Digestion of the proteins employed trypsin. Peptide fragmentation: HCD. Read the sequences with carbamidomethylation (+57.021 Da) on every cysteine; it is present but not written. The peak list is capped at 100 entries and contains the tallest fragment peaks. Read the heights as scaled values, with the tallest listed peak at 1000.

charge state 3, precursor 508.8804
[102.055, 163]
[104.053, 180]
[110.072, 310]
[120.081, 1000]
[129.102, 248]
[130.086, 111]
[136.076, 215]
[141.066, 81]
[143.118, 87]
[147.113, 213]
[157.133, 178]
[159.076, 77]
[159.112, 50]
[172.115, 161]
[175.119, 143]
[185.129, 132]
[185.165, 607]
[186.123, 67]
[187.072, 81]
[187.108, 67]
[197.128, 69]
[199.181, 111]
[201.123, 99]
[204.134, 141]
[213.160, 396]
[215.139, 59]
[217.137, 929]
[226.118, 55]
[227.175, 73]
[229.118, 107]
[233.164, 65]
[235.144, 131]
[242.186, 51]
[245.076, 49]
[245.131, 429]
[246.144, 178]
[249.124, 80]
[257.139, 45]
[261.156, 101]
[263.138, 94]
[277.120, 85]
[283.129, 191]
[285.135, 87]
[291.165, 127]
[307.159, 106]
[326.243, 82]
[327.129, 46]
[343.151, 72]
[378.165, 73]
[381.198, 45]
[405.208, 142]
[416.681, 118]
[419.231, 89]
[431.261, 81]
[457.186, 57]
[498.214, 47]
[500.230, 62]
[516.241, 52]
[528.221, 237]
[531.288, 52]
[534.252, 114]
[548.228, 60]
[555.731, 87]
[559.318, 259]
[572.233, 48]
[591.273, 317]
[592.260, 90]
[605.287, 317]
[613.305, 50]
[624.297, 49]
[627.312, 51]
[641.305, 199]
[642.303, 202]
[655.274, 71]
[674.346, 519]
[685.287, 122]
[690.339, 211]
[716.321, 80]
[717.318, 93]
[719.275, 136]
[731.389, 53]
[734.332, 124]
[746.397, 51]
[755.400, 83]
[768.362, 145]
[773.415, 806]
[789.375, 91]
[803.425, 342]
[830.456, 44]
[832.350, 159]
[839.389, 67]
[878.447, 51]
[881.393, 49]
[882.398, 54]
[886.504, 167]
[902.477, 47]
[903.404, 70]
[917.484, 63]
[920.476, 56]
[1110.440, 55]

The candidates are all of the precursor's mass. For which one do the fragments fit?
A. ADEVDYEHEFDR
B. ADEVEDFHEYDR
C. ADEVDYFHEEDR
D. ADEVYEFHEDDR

Choose C, ADEVDYFHEEDR.

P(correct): 99%
Ions assigned:
| m/z | ion |
|---|---|
| 102.055 | imm(E) |
| 110.072 | imm(H) |
| 120.081 | imm(F) |
| 136.076 | imm(Y) |
| 159.076 | a2 |
| 175.119 | y1 |
| 187.072 | b2 |
| 343.151 | y5++ |
| 416.681 | y6++ |
| 498.214 | y7++ |
| 548.228 | y4 |
| 555.731 | y8++ |
| 685.287 | y5 |
| 832.350 | y6 |
| 1110.440 | y8 |
Probably mixed in: FGHDAIFEAENSGK, charge 3, m/z 507.90; its peaks: y1 147.113, y2 204.134, y3 291.165, y4 405.208, b5 528.221, y5 534.252, y6 605.287, b6 641.305, y7 734.332, y8 881.393